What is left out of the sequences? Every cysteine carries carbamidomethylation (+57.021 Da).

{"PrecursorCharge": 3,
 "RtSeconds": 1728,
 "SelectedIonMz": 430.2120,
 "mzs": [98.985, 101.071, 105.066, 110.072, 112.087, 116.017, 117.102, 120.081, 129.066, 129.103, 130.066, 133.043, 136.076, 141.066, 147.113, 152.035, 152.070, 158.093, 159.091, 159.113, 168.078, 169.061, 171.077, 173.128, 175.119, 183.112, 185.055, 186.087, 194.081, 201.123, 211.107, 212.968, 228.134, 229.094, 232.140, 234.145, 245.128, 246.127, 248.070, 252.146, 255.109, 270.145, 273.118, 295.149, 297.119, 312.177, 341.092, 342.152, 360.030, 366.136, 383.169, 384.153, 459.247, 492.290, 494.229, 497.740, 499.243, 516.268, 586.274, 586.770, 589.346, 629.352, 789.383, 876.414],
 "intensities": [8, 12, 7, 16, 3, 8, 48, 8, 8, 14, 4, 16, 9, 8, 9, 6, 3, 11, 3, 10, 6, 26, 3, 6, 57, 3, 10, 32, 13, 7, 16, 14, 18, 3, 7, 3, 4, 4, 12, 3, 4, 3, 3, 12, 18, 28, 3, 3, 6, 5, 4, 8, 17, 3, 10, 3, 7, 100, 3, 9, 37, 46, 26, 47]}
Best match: VQGQSCLGFHR
Confidence in the match: very high
Alternatives: n/a
Precursor mass error: -0.1 ppm
Matched intensity: 59%
Backbone bonds with an ion: 8 of 10
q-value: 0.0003
Measured neutral mass: 1287.614 Da
Peak assignments: 101.071 -> Imm-Q, 110.072 -> Imm-H, 112.087 -> Imm-R-NH3, 120.081 -> Imm-F, 133.043 -> Imm-C(cam), 158.093 -> y1-NH3, 175.119 -> y1, 186.087 -> int(QG), 211.107 -> b2-NH3, 228.134 -> b2, 248.070 -> int(SC), 255.109 -> int(GQS-H2O), 273.118 -> int(GQS), 295.149 -> y2-NH3, 312.177 -> y2, 459.247 -> y3, 494.229 -> y8-NH3++, 499.243 -> y4-NH3, 516.268 -> y4, 586.274 -> y10-H2O++, 586.770 -> y10-NH3++, 629.352 -> y5, 789.383 -> y6, 876.414 -> y7

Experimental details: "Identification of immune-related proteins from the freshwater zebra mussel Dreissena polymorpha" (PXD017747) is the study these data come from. Sampled organism(s): Dreissena polymorpha. Cleaved with trypsin. Acquisition was done on Q Exactive HF.